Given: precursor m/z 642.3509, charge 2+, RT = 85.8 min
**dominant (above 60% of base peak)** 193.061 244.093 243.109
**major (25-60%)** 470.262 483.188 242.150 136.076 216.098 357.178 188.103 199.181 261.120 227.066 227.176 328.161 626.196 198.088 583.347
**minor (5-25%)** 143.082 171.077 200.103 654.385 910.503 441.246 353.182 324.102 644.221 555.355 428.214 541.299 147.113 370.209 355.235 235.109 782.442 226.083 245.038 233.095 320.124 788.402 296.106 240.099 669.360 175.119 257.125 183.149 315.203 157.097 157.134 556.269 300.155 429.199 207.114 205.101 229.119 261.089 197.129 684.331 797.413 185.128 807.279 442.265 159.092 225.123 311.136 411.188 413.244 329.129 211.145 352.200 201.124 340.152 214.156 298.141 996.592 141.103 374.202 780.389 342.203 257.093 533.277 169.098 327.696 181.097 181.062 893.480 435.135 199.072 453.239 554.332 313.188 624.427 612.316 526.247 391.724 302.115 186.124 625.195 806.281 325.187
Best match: ILQDIAQQLQN
Probability: 0.99
Mods: none | Chemical formula: C55H94N16O19 | Theoretical neutral mass: 1282.6881 Da | Intensity explained: 35% | Bonds covered: 8 of 10 | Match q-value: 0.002 | Neutral mass: 1282.687 Da
Marked peaks:
244.09: y2-17
243.11: y2-18
470.26: b4
357.18: y3-17
199.18: a2
261.12: y2
227.18: b2
328.16: int AQQ
583.35: b5
654.39: b6
910.50: b8
441.25: int IAQQ
555.36: a5
428.21: int QDIA
370.21: int QQL
355.24: b3
782.44: b7
300.16: int DIA
684.33: y6-17
797.41: y7-17
442.27: a4
374.20: y3
893.48: b8-17
453.24: b4-17
313.19: int IAQ

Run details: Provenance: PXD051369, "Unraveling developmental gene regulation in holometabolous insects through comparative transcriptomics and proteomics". Derived from Bombyx mori. Sample details: material: whole animal; time: egg, freshly laid (white); stage: egg. For digestion, trypsin was used. Note that the data were acquired on Orbitrap Exploris 480 with HCD fragmentation.